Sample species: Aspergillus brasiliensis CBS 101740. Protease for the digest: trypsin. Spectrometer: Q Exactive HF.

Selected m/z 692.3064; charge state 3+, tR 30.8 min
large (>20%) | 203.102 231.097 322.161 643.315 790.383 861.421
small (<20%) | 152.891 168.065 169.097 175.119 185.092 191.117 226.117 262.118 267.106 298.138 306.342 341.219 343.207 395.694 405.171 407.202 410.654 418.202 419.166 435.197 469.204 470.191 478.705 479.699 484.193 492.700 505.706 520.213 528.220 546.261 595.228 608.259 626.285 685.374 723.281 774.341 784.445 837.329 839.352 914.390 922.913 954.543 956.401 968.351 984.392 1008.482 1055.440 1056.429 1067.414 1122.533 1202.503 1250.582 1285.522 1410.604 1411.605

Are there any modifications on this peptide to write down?
Yes, specifically carbamidomethylation on C7.

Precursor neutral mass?
2073.897 Da, obtained as 3 × (m/z − 1.00728).

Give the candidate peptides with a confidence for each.
TEPAEHC[Carbamidomethyl]QNFAFPQNER
How sure: 0.99

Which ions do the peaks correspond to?
643.315 y5, 203.102 a2, 790.383 y6, 322.161 y5++, 861.421 y7, 231.097 b2, 922.913 y15++, 175.119 y1, 1411.605 y11 M+1, 1410.604 y11, 1250.582 y10, 626.285 y5-NH3, 546.261 y4, 418.202 y3, 1122.533 y9, 723.281 int PAEHC[Carbamidomethyl]Q, 1008.482 y8, 774.341 y12++, 435.197 int PAEH, 914.390 y15-NH3++, 595.228 int PAEHC[Carbamidomethyl], 395.694 y6++, 169.097 int PA, 267.106 int EH, 226.117 int PQ, 1067.414 b9, 1285.522 b11, 469.204 int PQNE, 298.138 int EPA, 262.118 int NF

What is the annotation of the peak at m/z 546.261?
m/z 546.261 corresponds to y4, i.e. the last 4 residues (QNER), charge 1+.

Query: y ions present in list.
y1, y3, y4, y5, y6, y7, y8, y9, y10, y11, y12 and y15.

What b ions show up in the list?
b2, b9 and b11.

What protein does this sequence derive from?
Multicopper oxidase (ASPBRDRAFT_197903, A0A1L9UEW8), residues 409 to 425.